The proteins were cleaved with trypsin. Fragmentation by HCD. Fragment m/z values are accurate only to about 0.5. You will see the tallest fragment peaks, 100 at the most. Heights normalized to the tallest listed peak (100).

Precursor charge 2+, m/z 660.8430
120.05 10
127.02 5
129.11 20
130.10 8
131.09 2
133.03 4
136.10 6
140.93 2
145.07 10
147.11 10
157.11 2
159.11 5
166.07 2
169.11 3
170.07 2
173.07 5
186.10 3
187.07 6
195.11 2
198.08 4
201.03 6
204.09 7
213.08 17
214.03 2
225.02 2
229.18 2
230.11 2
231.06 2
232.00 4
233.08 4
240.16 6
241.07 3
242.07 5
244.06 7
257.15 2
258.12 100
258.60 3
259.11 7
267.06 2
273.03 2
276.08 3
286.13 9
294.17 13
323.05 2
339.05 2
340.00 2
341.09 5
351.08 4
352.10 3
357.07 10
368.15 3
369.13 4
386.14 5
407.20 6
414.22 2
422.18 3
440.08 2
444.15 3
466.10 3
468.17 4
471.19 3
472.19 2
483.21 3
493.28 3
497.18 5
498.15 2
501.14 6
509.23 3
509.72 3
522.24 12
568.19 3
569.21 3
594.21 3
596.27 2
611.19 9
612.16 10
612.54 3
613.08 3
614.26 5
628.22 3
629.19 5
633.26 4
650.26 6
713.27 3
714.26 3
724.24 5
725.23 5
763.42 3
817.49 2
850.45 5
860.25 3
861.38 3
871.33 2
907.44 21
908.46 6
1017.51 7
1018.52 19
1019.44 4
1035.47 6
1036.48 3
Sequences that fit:
* [Carbamidomethyl]-DIQGSLQDIFK (70%)
* D[Carbamidomethyl]IQGSLQDIFK (15%)
Observed mass: 1319.671 Da
What each peak is (first sequence): y1 147.11, y2 294.17, y3 407.20, y4 522.24, y5 650.26, y6 763.42, y7 850.45, y8 907.44, y9 1035.47, b1 173.07, b2 286.13, b3 414.22, b4 471.19, y1-18 129.11, y5-17 633.26, y9-18 1017.51, y9-17 1018.52, a1 145.07, a2 258.12, a3 386.14, immonium F 120.05, y8 13C 908.46, y9-17 13C 1019.44, y9 13C 1036.48